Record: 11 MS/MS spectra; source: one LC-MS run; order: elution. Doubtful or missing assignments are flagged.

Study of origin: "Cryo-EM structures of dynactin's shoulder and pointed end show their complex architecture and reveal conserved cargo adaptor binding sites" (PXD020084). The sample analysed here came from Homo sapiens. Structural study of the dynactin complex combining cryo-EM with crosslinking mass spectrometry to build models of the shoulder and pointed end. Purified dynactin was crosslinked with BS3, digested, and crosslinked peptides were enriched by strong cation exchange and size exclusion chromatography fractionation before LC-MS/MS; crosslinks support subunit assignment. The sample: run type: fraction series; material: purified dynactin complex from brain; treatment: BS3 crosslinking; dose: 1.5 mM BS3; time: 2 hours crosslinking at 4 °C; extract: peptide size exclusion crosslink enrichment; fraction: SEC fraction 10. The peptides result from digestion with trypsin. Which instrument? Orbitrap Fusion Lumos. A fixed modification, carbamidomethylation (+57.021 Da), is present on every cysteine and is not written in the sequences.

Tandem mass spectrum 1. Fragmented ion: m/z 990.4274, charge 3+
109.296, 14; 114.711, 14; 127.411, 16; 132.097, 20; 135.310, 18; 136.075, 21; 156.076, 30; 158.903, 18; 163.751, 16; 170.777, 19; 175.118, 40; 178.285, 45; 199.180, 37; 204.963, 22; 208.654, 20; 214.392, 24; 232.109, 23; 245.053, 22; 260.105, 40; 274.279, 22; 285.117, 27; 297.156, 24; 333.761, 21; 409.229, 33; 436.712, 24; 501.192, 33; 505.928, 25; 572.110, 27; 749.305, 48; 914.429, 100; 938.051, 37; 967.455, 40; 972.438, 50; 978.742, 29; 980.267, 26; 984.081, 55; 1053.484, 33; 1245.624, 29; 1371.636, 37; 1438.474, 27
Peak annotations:
175.12  y1
967.46  y16^2
260.11  b2
1053.48  y18^2
409.23  y3
232.11  a2
136.08  immonium Y
Interpretation: VCYYYDGDIGNYYYGQGHPM[Oxidation]KPHR, 0.90
Modifications: oxidation on M20
Monoisotopic mass: 2968.2697 Da
Organism: Homo sapiens

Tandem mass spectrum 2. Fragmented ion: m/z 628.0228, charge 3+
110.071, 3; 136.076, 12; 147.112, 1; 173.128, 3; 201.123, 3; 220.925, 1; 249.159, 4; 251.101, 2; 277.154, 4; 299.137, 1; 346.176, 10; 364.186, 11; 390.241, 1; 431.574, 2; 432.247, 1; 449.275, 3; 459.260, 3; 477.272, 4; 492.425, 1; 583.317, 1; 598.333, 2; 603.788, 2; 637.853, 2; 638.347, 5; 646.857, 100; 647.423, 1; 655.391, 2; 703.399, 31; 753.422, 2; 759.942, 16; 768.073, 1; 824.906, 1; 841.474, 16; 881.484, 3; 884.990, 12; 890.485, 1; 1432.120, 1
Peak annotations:
646.86  y13^2
703.40  y14^2
759.94  y15^2
841.47  y16^2
136.08  immonium Y
884.99  y17^2
364.19  b3
346.18  b3-H2O
638.35  y13-NH3^2
277.15  int YL
477.27  b4
249.16  int YL-CO
881.48  y9
449.28  a4
173.13  a2
201.12  b2
459.26  b4-H2O
251.10  int SY
598.33  y12^2
655.39  y7
637.85  y13-H2O^2
390.24  int YLL
Interpretation: LSYLLPSARPELGVGPGR, 0.90
Modifications: none
Monoisotopic mass: 1881.0472 Da
Organism: Homo sapiens

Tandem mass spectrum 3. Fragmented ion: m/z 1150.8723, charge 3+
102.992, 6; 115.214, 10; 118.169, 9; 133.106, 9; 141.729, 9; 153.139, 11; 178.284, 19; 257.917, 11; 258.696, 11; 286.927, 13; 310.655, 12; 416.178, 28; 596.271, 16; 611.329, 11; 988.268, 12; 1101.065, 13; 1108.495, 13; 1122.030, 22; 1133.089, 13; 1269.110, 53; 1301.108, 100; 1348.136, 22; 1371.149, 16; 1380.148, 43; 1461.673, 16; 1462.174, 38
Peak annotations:
1301.11  y22^2
1269.11  y22-CH4SO^2
1380.15  y24^2
1462.17  y25^2 13C
416.18  b4
1122.03  y18^2
1348.14  y24-CH4SO^2
1461.67  y25^2
1371.15  y24-H2O^2
596.27  y5
Interpretation: ASEQIYGTPSSSPYECLRQSCNILISTM[Oxidation]NK, 0.60

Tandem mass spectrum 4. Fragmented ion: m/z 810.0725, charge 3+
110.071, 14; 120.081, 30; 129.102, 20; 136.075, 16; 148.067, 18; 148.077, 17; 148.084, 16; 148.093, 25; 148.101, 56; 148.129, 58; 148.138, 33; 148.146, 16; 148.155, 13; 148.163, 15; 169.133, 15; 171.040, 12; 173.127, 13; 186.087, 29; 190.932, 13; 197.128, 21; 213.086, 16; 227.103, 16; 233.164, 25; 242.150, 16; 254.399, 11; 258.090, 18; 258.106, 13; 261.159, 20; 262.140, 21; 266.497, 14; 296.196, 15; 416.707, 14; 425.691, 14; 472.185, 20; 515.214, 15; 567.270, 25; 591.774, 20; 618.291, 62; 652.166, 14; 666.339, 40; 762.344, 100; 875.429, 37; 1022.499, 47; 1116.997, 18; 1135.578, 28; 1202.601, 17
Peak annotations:
762.34  y7
618.29  y5
1022.50  y9
666.34  b6
875.43  y8
120.08  immonium F
186.09  b2
1135.58  y10
567.27  b5
262.14  y2
472.19  int PCVD
129.10  y1-H2O
110.07  immonium H
Interpretation: GQMIHVPESNSILFLGSPCVDK, 0.90
Modifications: only the fixed ones
Monoisotopic mass: 2427.1927 Da
Organism: Homo sapiens

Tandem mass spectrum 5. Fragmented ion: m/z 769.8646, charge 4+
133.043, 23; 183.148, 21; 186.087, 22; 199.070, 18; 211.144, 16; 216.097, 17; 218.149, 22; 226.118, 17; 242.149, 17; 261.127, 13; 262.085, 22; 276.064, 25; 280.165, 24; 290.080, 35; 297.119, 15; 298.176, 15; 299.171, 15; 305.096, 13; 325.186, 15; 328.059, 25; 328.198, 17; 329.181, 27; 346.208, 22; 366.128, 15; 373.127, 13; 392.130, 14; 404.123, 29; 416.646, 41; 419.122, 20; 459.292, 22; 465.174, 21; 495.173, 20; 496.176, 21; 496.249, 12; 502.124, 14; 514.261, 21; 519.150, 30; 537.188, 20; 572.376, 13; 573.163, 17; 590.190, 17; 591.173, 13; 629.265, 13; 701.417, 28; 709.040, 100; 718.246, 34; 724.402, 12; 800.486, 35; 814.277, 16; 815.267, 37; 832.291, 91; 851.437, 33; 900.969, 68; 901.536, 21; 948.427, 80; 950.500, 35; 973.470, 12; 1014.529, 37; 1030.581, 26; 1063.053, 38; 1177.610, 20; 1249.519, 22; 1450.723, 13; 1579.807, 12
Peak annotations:
832.29  b7
815.27  b7-NH3
800.49  y7
718.25  b6
519.15  b4
404.12  b3
701.42  y6
329.18  y3-NH3
1030.58  y9
276.06  b2
280.17  int PLS-H2O
133.04  a1
346.21  y3
459.29  y4
218.15  y2
901.54  y8
1177.61  y10
590.19  b5
573.16  b5-NH3
242.15  int AGL
328.20  y3-H2O
216.10  int SAG
814.28  b7-H2O
325.19  int NPL
298.18  int PLS
299.17  int GLQ
502.12  b4-NH3
572.38  y5
1450.72  y12
Interpretation: CDQDAQNPLSAGLQGACLM[Oxidation]ETVELLQAK, 0.99
Modifications: oxidation on M19
Monoisotopic mass: 3075.4311 Da
Organism: Homo sapiens

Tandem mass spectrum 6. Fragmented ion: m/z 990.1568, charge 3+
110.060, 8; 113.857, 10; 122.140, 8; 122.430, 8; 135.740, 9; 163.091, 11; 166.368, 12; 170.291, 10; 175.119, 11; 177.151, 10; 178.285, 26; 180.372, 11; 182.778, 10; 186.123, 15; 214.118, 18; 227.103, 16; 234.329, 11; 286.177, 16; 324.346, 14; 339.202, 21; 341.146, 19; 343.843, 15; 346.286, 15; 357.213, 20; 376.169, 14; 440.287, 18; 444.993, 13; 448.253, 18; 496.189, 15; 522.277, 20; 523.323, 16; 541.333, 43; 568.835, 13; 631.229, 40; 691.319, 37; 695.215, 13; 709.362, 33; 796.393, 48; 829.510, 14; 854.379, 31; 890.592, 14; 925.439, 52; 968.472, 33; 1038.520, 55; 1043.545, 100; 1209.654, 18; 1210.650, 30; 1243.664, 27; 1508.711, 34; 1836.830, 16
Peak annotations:
1038.52  y10
925.44  y9
796.39  y8
541.33  b6
709.36  y7
339.20  b4-H2O
357.21  b4
448.25  y4
523.32  b6-H2O
286.18  b3
175.12  y1
Interpretation: TALALAITDSELSDEEASILESGGFSVSR, 0.90
Modifications: none
Monoisotopic mass: 2967.4561 Da
Organism: Homo sapiens

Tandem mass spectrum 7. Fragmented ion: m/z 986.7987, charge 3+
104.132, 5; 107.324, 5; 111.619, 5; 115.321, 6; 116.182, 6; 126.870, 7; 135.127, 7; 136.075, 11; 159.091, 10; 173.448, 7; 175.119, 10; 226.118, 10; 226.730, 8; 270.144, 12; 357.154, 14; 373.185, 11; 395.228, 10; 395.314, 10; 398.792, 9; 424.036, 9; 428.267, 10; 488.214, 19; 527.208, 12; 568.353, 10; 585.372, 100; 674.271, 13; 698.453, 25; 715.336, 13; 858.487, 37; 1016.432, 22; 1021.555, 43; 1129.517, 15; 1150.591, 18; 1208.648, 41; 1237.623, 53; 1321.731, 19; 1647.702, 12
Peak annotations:
585.37  y5
1237.62  y10
1021.56  y8
858.49  y7
698.45  y6
1016.43  b9
488.21  int DPQF
1150.59  y9
1129.52  b10
674.27  b6
715.34  int PQFDQV
527.21  b5
136.08  immonium Y
373.19  int PQF
226.12  int PQ
175.12  y1
Interpretation: GEDPQFDQVISSMSSLSEYCLPSILR, 0.90
Modifications: only the fixed ones
Monoisotopic mass: 2957.3787 Da
Organism: Homo sapiens

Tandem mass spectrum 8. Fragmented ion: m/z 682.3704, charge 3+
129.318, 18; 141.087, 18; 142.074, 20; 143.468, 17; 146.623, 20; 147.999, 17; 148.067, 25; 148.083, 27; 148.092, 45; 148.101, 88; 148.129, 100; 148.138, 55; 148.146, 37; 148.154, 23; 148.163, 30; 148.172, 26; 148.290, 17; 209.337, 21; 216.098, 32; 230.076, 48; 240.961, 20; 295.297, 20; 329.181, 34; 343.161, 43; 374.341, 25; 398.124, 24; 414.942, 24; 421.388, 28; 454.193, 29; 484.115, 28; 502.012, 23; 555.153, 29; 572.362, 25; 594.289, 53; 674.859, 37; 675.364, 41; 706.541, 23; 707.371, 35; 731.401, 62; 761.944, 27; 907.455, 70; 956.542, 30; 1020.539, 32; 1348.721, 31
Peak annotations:
907.46  y8
731.40  y13^2
594.29  y5
343.16  int LDN
675.36  y12^2 13C
674.86  y12^2
707.37  y6
329.18  int LSQ
1020.54  y9
1348.72  y12
956.54  y9-CH4SO
454.19  b5-NH3
Interpretation: GALDNLLSQLIAELGM[Oxidation]DKK, 0.90
Modifications: oxidation on M16
Monoisotopic mass: 2044.0874 Da
Organism: Homo sapiens

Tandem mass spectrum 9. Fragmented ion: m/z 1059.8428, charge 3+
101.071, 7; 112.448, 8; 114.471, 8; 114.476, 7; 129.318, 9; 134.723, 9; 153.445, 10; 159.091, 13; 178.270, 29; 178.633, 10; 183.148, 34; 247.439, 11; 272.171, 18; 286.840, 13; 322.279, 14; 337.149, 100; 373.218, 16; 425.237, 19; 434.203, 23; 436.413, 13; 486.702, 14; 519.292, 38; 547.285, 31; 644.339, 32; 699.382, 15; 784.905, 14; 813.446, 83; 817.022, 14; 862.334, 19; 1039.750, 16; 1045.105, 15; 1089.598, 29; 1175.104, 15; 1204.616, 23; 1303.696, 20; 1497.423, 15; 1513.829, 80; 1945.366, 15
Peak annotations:
337.15  b3
813.45  y7
1513.83  y13
519.29  a5
644.34  b6
547.29  b5
1089.60  y9
434.20  b4
1204.62  y10
1303.70  y11
425.24  int PLVD
272.17  y2
373.22  y3
159.09  immonium W
101.07  immonium Q
Interpretation: [Gln->pyro-Glu]-QPQPLPMPCTGGCWAPLVDYLPETITPR, 0.90
Modifications: cyclisation to pyroglutamate on the N-terminus
Monoisotopic mass: 3176.5133 Da
Organism: Homo sapiens

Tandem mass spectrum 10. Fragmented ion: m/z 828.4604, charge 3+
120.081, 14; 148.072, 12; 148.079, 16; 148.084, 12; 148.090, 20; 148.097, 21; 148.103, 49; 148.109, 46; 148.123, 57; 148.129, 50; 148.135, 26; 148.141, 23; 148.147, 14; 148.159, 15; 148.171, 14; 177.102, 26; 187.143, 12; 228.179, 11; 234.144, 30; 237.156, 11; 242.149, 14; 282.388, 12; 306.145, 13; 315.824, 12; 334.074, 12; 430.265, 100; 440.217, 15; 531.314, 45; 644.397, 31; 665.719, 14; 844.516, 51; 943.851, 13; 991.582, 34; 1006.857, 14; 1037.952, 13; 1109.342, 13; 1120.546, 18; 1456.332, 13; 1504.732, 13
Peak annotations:
430.27  y4
844.52  y8
531.31  y5
991.58  y9
644.40  y6
234.14  y2
177.10  a2
1120.55  b11-H2O
120.08  immonium F
306.15  b3
Interpretation: GFTSLTTTDLTLQLFSLLTPVSK, 0.90
Modifications: none
Monoisotopic mass: 2482.3571 Da
Organism: Homo sapiens

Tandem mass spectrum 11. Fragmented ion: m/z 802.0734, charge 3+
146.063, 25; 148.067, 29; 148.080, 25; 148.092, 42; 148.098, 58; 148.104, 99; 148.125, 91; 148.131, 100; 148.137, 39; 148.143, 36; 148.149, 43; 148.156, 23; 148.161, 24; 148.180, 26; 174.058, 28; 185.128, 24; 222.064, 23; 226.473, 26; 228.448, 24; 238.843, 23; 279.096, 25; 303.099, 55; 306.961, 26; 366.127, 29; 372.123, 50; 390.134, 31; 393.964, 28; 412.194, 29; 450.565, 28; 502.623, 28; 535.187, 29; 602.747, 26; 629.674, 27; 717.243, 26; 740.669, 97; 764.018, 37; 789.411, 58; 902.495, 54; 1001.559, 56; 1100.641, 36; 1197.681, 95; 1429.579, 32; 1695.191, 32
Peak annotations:
1197.68  y12
789.41  y8
1001.56  y10
303.10  b2
902.50  y9
372.12  b3-H2O
1100.64  y11
390.13  b3
366.13  int SYD
535.19  b4-H2O
174.06  b1
146.06  a1
Interpretation: [Acetyl]-MESYDIIANQPVVIDNGSGVIK, 0.90
Modifications: acetylation on the N-terminus
Monoisotopic mass: 2403.1992 Da
Organism: Homo sapiens